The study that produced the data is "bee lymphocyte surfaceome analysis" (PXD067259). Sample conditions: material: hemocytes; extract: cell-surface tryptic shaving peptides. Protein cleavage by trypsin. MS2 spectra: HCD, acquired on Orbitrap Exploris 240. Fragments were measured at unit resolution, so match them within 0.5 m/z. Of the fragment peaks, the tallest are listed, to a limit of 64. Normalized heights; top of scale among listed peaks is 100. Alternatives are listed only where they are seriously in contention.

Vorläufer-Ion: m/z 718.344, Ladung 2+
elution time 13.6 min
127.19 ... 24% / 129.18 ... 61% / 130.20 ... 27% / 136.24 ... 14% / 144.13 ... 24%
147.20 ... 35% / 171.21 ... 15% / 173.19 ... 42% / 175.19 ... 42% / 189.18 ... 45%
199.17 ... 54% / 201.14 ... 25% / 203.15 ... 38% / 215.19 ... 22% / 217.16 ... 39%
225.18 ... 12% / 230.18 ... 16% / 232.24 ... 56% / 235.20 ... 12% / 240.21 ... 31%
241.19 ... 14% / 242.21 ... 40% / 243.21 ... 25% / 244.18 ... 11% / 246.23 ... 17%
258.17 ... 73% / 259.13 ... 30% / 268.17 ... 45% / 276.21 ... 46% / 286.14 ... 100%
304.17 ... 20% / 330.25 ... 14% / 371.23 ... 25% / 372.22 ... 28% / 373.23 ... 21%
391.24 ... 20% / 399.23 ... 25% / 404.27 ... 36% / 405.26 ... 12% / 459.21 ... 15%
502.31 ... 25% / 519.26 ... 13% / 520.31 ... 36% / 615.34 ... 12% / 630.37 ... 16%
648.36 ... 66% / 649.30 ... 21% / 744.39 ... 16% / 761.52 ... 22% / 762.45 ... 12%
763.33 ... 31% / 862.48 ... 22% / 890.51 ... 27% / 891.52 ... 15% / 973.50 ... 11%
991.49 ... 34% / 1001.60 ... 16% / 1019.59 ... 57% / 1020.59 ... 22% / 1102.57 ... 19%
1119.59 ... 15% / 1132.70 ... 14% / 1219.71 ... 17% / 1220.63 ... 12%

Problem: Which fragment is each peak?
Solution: 147.20: y_1 +K, 391.24: y_3 +DE, 520.31: y_4 +E, 648.36: y_5 +K, 761.52: y_6 +I, 890.51: y_7 +E, 1019.59: y_8 +E, 1132.70: y_9 +L, 1219.71: y_10 +S, 217.16: b_2 +DT, 304.17: b_3 +S, 129.18: y_1-H2O, 258.17: y_2-H2O, 502.31: y_4-H2O, 630.37: y_5-H2O, 199.17: b_2-H2O, 286.14: b_3-H2O, 399.23: b_4-H2O, 189.18: a_2, 276.21: y_2 or a_3, 649.30: y_5 M+1, 762.45: y_6 M+1, 891.52: y_7 M+1, 1020.59: y_8 M+1, 1220.63: y_10 M+1

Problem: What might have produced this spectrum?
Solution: DTSLEEIKEDEK
How sure: secure, 99%
Other candidates: none in contention

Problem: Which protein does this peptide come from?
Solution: RNA-binding protein 34 (411091, A0A7M7GAT6), residues 347 to 358.

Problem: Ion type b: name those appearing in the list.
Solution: b2 and b3.

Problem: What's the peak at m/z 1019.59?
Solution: m/z 1019.59 is y_8: the last 8 residues (EEIKEDEK), charge 1+.

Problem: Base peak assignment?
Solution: The signal at m/z 286.14 is annotated b_3-H2O: the first 3 residues (DTS), charge 1+ after loss of water.